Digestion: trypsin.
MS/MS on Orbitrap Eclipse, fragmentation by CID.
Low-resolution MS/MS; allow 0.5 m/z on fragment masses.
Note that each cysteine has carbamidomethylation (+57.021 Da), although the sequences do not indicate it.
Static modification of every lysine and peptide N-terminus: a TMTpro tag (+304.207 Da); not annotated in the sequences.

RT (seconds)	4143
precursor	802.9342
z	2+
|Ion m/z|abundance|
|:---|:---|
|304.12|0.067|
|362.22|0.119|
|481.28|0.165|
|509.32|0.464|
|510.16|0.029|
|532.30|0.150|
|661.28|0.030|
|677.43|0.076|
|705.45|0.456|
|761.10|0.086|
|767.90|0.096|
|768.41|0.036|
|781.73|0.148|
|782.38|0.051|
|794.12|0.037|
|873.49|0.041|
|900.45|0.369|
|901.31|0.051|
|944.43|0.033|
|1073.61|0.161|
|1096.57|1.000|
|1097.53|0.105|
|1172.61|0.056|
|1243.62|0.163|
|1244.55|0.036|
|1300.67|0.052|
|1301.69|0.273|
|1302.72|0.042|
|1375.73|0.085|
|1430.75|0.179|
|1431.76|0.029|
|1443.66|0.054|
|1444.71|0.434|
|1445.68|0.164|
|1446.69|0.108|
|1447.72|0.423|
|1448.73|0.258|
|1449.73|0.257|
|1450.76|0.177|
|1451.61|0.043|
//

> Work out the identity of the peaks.
mz,ion
304.12,y2
362.22,b1
481.28,a2
509.32,b2
510.16,b2 isotope
532.30,y4
661.28,y5
677.43,a4
705.45,b4
794.12,precursor-H2O++
873.49,b6
900.45,y8
901.31,y8 isotope
944.43,b7
1073.61,b8
1096.57,y10
1097.53,y10 isotope
1172.61,b9
1243.62,y11
1244.55,y11 isotope
1301.69,b10
1302.72,b10 isotope
1430.75,b11
1431.76,b11 isotope

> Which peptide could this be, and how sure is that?
GFPVPAAEVEER, probability 0.99

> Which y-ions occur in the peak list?
y2, y4, y5, y8, y10 and y11.

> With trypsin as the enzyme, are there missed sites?
Count: 0.